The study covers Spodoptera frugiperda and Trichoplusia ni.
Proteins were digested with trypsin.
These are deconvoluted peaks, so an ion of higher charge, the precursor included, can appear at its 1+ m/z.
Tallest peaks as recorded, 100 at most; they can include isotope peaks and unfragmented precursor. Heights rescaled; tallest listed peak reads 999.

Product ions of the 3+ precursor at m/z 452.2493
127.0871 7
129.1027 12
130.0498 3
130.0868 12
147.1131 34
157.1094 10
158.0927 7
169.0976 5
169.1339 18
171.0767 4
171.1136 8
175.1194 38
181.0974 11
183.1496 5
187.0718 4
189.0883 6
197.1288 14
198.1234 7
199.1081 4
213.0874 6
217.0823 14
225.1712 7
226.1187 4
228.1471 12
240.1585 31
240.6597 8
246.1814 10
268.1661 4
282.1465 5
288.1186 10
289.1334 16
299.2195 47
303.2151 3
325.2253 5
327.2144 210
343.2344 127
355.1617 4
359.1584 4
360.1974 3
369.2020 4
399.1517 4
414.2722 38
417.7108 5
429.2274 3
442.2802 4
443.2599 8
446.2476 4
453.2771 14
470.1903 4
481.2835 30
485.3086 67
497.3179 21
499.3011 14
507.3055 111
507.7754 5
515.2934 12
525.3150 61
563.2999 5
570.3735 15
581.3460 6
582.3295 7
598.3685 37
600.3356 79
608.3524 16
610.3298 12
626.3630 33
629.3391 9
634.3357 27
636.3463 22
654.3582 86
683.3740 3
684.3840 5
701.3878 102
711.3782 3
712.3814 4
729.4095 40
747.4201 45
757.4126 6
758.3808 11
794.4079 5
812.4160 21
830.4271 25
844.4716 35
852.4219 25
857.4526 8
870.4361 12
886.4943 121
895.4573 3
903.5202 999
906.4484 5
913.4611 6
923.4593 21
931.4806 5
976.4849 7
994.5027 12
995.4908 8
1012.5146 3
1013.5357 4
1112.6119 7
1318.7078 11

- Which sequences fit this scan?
  RAVPTETDAAPVK - 0.99

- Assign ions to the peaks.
  327.2144: b3+
343.2344: y3+
507.3055: b5-H2O+
701.3878: y7+
654.3582: b6+
600.3356: y6+
485.3086: y5+
525.3150: b5+
299.2195: a3+
414.2722: y4+
147.1131: y1+
626.3630: a6+
852.4219: b8-H2O+
830.4271: y8+
636.3463: b6-H2O+
923.4593: b9-H2O+
812.4160: y8-H2O+
497.3179: a5+
169.1339: internal VP-CO
197.1288: internal VP
217.0823: internal TD
130.0868: y1-NH3+
129.1027: y1-H2O+
994.5027: b10-H2O+
870.4361: b8+
228.1471: b2+
181.0974: internal PT-H2O
246.1814: y2+
288.1186: internal TDA
171.1136: internal AV
582.3295: y6-H2O+
189.0883: internal TD-CO
913.4611: y9-H2O+
325.2253: y3-H2O+
931.4806: y9+
169.0976: internal AP
187.0718: internal DA
268.1661: internal AVP
359.1584: internal TDAA
369.2020: b7-H2O++
446.2476: precursor-H2O+++
199.1081: internal PT
355.1617: internal DAAP
683.3740: y7-H2O+
1012.5146: b10+

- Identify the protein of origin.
  Uncharacterized protein LOC113498760 (LOC113505298, A0A7E5WTX1, Trichoplusia ni), residues 24 to 36.

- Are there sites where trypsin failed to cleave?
  1: after R1.

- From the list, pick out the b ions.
  b2, b3, b5, b6, b8 and b10.

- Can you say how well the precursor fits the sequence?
  That is an error of +0.6 ppm, since the calculated m/z is 452.2490.